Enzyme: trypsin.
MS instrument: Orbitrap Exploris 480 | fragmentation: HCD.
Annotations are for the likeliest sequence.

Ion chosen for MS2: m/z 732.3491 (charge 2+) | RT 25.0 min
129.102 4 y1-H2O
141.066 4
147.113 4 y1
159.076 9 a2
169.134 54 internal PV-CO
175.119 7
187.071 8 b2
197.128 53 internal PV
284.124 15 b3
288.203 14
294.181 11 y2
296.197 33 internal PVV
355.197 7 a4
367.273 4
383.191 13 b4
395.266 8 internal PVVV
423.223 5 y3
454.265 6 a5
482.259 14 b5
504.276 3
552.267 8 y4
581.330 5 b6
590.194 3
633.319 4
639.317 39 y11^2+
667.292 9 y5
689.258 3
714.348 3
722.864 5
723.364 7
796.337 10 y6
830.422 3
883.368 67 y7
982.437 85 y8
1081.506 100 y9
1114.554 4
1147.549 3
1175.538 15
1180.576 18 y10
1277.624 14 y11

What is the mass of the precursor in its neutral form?
1462.684 Da, the result of (m/z minus 1.00728) times 2.

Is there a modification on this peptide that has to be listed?
Modifications to report: none.

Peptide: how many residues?
Residues: 13.

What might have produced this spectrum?
1. GEPVVVSEDEEFK 99%
Apparently also in the isolation window: MSLGGLRDESEIR (2+, m/z 731.87): 175.119 -> y1, 288.203 -> y2, 504.276 -> y4, 633.319 -> y5, 830.422 -> b8, 1175.538 -> b11